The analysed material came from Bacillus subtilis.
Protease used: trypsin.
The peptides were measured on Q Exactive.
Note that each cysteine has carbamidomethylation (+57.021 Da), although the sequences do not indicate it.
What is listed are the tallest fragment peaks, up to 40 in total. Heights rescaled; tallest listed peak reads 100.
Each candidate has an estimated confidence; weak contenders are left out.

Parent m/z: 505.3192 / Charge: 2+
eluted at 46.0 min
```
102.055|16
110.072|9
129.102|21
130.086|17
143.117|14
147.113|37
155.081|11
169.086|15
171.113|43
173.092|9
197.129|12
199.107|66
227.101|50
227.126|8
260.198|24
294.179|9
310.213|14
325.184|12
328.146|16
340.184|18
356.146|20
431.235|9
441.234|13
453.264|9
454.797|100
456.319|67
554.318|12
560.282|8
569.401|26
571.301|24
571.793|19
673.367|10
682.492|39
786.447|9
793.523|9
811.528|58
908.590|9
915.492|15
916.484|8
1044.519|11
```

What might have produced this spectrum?
TPELLPVLK
Assignment confidence: 0.99

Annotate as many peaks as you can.
- imm(E), 102.055
- y1-H2O, 129.102
- y1-NH3, 130.086
- y1, 147.113
- a2, 171.113
- PV internal, 197.129
- b2, 199.107
- PE internal, 227.101
- y2, 260.198
- LPV internal, 310.213
- b3, 328.146
- PEL internal, 340.184
- b4, 441.234
- y8++, 454.797
- y4, 456.319
- b5, 554.318
- y5, 569.401
- y6, 682.492
- y7-H2O, 793.523
- y7, 811.528
- y8, 908.590

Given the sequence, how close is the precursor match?
The calculated m/z is 505.3182, so the error is +1.9 ppm.

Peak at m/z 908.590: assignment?
The ion at m/z 908.590 is y8, corresponding to the last 8 residues (PELLPVLK), charge 1+.